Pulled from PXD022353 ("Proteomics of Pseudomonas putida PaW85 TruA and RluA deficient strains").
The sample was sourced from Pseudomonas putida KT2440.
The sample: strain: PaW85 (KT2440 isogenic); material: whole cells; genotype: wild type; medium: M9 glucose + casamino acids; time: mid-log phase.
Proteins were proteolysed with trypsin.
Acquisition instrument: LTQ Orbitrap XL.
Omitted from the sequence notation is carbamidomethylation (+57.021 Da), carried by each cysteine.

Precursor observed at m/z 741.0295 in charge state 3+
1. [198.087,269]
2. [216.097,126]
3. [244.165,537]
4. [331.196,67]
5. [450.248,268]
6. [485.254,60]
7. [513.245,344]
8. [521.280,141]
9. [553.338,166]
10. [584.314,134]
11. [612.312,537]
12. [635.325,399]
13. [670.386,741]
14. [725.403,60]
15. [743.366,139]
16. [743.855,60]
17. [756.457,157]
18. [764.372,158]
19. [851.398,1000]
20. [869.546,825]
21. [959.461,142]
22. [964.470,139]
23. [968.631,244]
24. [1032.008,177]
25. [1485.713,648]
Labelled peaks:
y(8)	851.398
y(14)	1485.713
y(6)	635.325
b(3)-H2O	198.087
y(4)	450.248
y(20)^2+	1032.008
y(7)	764.372
y(18)-NH3^2+	959.461
y(5)	521.280
y(9)	964.470
y(14)^2+	743.366
b(3)	216.097
Best match: ASGAQAIHPGYGFLSENAGFAR - 90%
Chemical formula: C99H145N29O30 | Monoisotopic mass: 2220.0712 Da | Precursor error: -2.0 ppm | Matched intensity: 48% | Taxon: Pseudomonas putida | Precursor neutral mass: 2220.067 Da
Likely interfering peptide: LFDHVIIAVAASPK/2 at m/z 740.93, with y(2) 244.165, y(3) 331.196, b(4) 513.245, b(5) 612.312, y(8) 756.457, y(9) 869.546